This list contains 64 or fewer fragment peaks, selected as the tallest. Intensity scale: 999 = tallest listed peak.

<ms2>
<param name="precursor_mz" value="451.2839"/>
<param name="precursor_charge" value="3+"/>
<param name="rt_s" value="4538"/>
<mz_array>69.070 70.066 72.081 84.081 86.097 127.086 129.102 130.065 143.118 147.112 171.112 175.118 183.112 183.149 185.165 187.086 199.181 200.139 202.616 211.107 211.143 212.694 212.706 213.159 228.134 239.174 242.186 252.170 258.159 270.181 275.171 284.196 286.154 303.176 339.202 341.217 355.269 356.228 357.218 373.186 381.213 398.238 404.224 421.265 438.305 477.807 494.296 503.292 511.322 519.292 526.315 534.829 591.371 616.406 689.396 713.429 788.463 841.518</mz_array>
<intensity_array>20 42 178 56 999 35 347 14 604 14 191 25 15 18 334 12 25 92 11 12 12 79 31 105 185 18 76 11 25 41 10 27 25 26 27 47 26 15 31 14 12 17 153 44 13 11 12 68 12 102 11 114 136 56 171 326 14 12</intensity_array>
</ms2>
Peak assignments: 70.066 imm P | 72.081 imm V | 84.081 imm K-NH3 | 86.097 imm L/I | 143.118 a(2) | 171.112 b(2) | 175.118 y(1) | 183.149 internal PL-CO | 185.165 internal LV-CO | 200.139 internal IN-CO | 202.616 y(3)(2+) | 211.143 internal PL | 213.159 internal LV | 228.134 internal IN | 242.186 internal LK | 284.196 b(3) | 303.176 y(2) | 341.217 internal LIN | 356.228 internal NLK | 357.218 y(6)(2+) | 381.213 b(4)-NH3 | 398.238 b(4) | 404.224 y(3) | 421.265 y(7)(2+) | 438.305 internal KPLV | 477.807 y(8)(2+) | 494.296 b(5)-NH3 | 503.292 y(4) | 511.322 b(5) | 526.315 y(9)-NH3(2+) | 534.829 y(9)(2+) | 591.371 y(10)(2+) | 713.429 y(6) | 841.518 y(7)
Sequence: GLINLKPLVTQR (confidence 0.99)
Elemental formula: C61H110N18O16
Precursor mass error: -3.6 ppm
Organism: Cryptococcus neoformans

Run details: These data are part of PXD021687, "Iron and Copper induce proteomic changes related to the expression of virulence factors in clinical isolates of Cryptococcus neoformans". The sample comes from Cryptococcus neoformans VNI. The proteins were cleaved with trypsin. The mass spectrometer used for acquisition was Q Exactive HF.